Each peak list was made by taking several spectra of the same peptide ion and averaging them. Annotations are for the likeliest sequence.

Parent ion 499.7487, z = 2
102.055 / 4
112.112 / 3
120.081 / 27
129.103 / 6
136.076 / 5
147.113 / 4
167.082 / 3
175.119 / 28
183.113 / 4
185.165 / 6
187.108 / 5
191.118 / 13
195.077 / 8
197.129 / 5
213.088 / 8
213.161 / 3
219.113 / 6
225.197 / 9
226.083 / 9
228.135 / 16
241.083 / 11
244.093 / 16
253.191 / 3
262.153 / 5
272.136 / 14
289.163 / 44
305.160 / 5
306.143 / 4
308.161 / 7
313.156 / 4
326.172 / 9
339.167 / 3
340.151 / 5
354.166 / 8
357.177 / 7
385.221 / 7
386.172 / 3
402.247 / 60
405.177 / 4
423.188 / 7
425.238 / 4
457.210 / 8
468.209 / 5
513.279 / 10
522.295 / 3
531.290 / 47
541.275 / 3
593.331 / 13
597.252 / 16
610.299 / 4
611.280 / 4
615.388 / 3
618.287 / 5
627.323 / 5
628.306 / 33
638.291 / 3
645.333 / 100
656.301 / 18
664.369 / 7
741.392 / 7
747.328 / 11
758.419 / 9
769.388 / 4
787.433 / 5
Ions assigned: 175.119 y1 +R; 289.163 y2 +N; 402.247 y3 +L; 531.290 y4 +E; 645.333 y5 +N; 758.419 y6 +I; 241.083 b2 +E[-18.0106]E; 354.166 b3 +I; 468.209 b4 +N; 597.252 b5 +E; 272.136 y2-NH3; 385.221 y3-NH3; 513.279 y4-H2O; 627.323 y5-H2O; 628.306 y5-NH3; 741.392 y6-NH3; 213.088 a2; 326.172 a3; 226.083 int. NE-H2O; 228.135 int. IN; 244.093 int. NE; 339.167 int. EIN-H2O; 357.177 int. EIN; 102.055 E immonium
Assignment: E[-18.0106]EINELNR [confident, 99%]
Modifications: cyclisation to pyroglutamate on E1 | Chemical formula: C41H67N13O16 | Bonds covered: 6 of 7 | Residues the ladder does not order: E1-E2

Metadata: Source species: Homo sapiens. The method of fragmentation was HCD.